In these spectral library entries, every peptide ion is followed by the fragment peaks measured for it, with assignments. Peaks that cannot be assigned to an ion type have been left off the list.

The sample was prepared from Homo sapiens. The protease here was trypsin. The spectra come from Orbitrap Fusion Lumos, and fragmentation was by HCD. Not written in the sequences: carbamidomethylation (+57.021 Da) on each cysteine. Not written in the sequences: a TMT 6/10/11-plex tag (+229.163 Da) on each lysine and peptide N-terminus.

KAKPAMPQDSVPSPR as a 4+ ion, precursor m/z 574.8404
175.119 <153> "y1"
226.118 <57> "PQ internal"
228.632 <132> "y4^2+"
230.170 <268> "cleaved tag"
255.145 <180> "y2-NH3"
272.171 <96> "y2"
339.247 <124> "b3^3+"
341.147 <99> "PQD internal"
359.204 <73> "y3"
395.277 <536> "b5^3+"
438.249 <89> "y4-H2O"
438.957 <682> "b6^3+"
439.231 <80> "y4-NH3"
456.257 <999> "y4"
491.751 <62> "y9^2+"
508.366 <180> "b3^2+"
513.994 <233> "b8^3+"
552.336 <715> "b9^3+"
555.324 <96> "y5"
570.586 <200> "parent-NH3^4+"
570.835 <178> "parent-NH3^4+ isotope"
581.347 <336> "b10^3+"
592.411 <401> "b5^2+"
642.357 <367> "y6"
657.931 <557> "b6^2+"
757.385 <349> "y7"
770.485 <68> "b8^2+"
827.998 <236> "b9^2+"
862.507 <96> "b10-H2O^2+"
868.421 <93> "y8-NH3"
871.516 <201> "b10^2+"
885.445 <128> "y8"
982.493 <311> "y9"
Confidence in the match: 0.99